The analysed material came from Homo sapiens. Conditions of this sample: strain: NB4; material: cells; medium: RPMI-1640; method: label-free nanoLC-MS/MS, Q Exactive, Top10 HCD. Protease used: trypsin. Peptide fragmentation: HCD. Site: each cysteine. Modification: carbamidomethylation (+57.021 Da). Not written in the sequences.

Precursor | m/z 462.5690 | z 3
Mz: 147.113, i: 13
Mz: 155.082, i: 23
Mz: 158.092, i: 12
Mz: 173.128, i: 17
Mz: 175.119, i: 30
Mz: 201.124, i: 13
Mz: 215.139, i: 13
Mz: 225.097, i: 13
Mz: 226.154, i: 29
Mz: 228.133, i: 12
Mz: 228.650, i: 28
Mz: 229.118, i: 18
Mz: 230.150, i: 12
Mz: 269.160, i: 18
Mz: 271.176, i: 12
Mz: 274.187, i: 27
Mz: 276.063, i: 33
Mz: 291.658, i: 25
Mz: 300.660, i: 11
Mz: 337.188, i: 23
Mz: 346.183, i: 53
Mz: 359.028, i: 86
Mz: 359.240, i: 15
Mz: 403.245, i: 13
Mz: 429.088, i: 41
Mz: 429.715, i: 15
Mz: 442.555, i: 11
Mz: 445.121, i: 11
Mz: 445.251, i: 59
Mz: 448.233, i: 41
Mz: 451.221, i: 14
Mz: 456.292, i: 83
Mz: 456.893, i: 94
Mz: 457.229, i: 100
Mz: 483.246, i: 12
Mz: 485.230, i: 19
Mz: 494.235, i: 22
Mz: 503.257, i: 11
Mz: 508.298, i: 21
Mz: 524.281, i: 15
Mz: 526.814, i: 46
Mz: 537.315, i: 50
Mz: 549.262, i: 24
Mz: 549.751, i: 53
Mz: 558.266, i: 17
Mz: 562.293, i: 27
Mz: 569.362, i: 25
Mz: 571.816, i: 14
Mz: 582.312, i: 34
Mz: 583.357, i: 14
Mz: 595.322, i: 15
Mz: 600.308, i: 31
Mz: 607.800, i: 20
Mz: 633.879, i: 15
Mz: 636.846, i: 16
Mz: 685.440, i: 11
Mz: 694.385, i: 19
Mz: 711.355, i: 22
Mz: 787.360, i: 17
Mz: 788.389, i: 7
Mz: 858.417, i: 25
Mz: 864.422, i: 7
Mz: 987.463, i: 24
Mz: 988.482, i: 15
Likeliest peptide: (+43.01)-KVQEFEHVNGR
Confidence in the match: confident
Other candidates: none
Mods: carbamylation on the N-terminus
Molecular formula: C59H92N20O19
Theoretical neutral mass: 1384.6848 Da
Precursor mass error: +0.3 ppm
Explained intensity: 41%
Backbone bonds with an ion: 9 of 10
Taxon: Homo sapiens
Order taken from the database: N9-G10
What each peak is:
Mz: 147.113, i: 13, label: unknown
Mz: 155.082, i: 23, label: unknown
Mz: 158.092, i: 12, label: y1-NH3
Mz: 173.128, i: 17, label: unknown
Mz: 175.119, i: 30, label: y1
Mz: 201.124, i: 13, label: unknown
Mz: 215.139, i: 13, label: unknown
Mz: 225.097, i: 13, label: unknown
Mz: 226.154, i: 29, label: unknown
Mz: 228.133, i: 12, label: unknown
Mz: 228.650, i: 28, label: unknown
Mz: 229.118, i: 18, label: unknown
Mz: 230.150, i: 12, label: unknown
Mz: 269.160, i: 18, label: unknown
Mz: 271.176, i: 12, label: b2
Mz: 274.187, i: 27, label: unknown
Mz: 276.063, i: 33, label: unknown
Mz: 291.658, i: 25, label: y5 2+
Mz: 300.660, i: 11, label: unknown
Mz: 337.188, i: 23, label: unknown
Mz: 346.183, i: 53, label: y3
Mz: 359.028, i: 86, label: unknown
Mz: 359.240, i: 15, label: unknown
Mz: 403.245, i: 13, label: unknown
Mz: 429.088, i: 41, label: unknown
Mz: 429.715, i: 15, label: y7 2+
Mz: 442.555, i: 11, label: unknown
Mz: 445.121, i: 11, label: unknown
Mz: 445.251, i: 59, label: y4
Mz: 448.233, i: 41, label: unknown
Mz: 451.221, i: 14, label: unknown
Mz: 456.292, i: 83, label: unknown
Mz: 456.893, i: 94, label: precursor-NH3 3+
Mz: 457.229, i: 100, label: precursor-NH3 3+ M+1
Mz: 483.246, i: 12, label: unknown
Mz: 485.230, i: 19, label: y8-H2O 2+
Mz: 494.235, i: 22, label: y8 2+
Mz: 503.257, i: 11, label: unknown
Mz: 508.298, i: 21, label: unknown
Mz: 524.281, i: 15, label: unknown
Mz: 526.814, i: 46, label: unknown
Mz: 537.315, i: 50, label: unknown
Mz: 549.262, i: 24, label: y9-H2O 2+
Mz: 549.751, i: 53, label: y9-NH3 2+
Mz: 558.266, i: 17, label: y9 2+
Mz: 562.293, i: 27, label: unknown
Mz: 569.362, i: 25, label: unknown
Mz: 571.816, i: 14, label: unknown
Mz: 582.312, i: 34, label: y5
Mz: 583.357, i: 14, label: unknown
Mz: 595.322, i: 15, label: unknown
Mz: 600.308, i: 31, label: unknown
Mz: 607.800, i: 20, label: y10 2+
Mz: 633.879, i: 15, label: unknown
Mz: 636.846, i: 16, label: unknown
Mz: 685.440, i: 11, label: unknown
Mz: 694.385, i: 19, label: unknown
Mz: 711.355, i: 22, label: y6
Mz: 787.360, i: 17, label: b6-NH3
Mz: 788.389, i: 7, label: unknown
Mz: 858.417, i: 25, label: y7
Mz: 864.422, i: 7, label: unknown
Mz: 987.463, i: 24, label: y8
Mz: 988.482, i: 15, label: unknown